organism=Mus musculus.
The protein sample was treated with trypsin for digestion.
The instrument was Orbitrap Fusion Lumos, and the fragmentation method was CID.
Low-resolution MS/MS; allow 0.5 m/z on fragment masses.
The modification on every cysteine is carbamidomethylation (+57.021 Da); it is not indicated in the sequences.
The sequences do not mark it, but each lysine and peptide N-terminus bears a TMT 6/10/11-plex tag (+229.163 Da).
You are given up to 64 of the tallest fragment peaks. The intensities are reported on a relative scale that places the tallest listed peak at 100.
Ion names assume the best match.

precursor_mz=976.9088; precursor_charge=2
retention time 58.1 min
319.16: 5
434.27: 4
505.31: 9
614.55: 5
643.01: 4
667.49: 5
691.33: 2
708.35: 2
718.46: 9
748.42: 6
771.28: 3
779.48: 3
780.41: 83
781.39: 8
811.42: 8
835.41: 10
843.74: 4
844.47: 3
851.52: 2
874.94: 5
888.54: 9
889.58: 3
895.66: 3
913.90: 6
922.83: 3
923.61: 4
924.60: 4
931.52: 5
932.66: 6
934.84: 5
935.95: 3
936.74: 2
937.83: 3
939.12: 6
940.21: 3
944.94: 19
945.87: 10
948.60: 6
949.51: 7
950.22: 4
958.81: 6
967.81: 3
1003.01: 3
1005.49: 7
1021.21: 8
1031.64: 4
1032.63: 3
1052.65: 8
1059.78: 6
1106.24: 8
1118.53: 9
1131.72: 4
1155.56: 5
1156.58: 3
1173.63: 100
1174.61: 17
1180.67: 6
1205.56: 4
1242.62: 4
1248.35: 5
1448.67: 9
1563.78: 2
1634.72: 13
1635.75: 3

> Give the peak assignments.
319.16 (y3 +SGR) | 434.27 (y4 +D) | 691.33 (y6 +PC) | 748.42 (y7 +G) | 835.41 (y8 +S) | 1173.63 (y12) | 1448.67 (y14 +CD) | 1563.78 (y15 +D) | 505.31 (b2 +CD) | 780.41 (b4 +CD) | 1118.53 (b8) | 1205.56 (b9 +S) | 1634.72 (b13) | 931.52 (y9-NH3) | 1155.56 (y12-H2O) | 781.39 (b4 M+1) | 1174.61 (y12 M+1) | 1635.75 (b13 M+1)

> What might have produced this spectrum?
1) CDCDPAGISGPCDSGR 99%